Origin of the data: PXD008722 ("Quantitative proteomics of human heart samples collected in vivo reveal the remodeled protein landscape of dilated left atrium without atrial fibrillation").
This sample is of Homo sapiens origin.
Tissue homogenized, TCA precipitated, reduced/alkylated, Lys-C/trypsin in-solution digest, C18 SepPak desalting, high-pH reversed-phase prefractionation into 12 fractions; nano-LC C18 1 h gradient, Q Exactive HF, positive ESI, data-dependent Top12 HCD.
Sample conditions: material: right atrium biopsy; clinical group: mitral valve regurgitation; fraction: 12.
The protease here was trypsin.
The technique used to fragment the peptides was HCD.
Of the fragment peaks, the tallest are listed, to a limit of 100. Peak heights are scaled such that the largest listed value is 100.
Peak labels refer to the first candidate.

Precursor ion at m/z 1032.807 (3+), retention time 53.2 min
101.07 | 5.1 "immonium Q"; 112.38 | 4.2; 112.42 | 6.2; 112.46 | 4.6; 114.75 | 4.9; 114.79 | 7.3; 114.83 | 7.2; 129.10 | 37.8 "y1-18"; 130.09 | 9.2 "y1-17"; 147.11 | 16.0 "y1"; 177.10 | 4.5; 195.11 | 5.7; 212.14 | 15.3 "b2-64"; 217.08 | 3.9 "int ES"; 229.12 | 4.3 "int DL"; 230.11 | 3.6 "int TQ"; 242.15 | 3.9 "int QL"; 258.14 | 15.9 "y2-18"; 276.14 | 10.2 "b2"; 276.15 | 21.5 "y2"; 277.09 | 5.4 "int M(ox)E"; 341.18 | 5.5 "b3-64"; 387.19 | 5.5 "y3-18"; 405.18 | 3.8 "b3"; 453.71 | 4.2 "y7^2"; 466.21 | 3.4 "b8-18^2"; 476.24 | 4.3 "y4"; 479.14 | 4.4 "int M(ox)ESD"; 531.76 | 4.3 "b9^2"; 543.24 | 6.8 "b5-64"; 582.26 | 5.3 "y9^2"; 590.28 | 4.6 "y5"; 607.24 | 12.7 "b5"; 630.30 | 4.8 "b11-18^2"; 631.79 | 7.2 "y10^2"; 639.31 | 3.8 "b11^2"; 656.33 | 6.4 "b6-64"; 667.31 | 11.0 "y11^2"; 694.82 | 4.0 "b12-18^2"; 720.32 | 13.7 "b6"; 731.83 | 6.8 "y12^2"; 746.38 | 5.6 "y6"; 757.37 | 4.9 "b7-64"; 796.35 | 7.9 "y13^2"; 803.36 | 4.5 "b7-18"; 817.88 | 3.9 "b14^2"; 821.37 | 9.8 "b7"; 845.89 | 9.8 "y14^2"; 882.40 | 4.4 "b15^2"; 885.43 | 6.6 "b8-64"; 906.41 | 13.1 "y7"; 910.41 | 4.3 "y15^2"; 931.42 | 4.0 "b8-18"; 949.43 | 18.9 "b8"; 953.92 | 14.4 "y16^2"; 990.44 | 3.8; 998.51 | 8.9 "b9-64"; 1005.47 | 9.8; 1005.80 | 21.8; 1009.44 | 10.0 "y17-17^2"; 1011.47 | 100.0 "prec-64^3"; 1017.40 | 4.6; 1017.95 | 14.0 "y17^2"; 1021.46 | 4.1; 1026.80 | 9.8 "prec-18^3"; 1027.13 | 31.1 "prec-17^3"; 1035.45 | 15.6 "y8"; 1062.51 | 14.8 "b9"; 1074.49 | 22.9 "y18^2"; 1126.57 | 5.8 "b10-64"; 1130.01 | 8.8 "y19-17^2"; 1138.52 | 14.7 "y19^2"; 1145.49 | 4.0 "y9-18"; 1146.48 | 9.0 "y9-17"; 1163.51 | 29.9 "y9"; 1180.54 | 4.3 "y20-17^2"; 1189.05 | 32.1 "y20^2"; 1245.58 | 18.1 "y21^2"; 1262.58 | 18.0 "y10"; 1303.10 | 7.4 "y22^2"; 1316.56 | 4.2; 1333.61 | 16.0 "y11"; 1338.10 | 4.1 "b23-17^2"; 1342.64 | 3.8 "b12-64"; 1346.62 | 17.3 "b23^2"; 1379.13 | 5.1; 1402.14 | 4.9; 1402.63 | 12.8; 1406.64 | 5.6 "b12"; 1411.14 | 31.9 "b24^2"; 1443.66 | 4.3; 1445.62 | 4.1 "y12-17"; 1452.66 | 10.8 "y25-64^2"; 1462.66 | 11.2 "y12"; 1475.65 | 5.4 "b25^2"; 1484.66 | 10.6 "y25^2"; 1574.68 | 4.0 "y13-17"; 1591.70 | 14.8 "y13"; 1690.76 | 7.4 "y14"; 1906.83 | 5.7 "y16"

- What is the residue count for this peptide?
  Length: 26 residues.

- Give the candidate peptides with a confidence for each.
  * KM(ox)ESDLTQLQSEVEEAVQEC(cam)RNAEEK 0.99

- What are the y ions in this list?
  y1, y2, y4, y5, y6, y7, y8, y9, y10, y11, y12, y13, y14, y15, y16, y17, y18, y19, y20, y21, y22 and y25.

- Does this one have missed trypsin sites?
  2, after K1 and R21.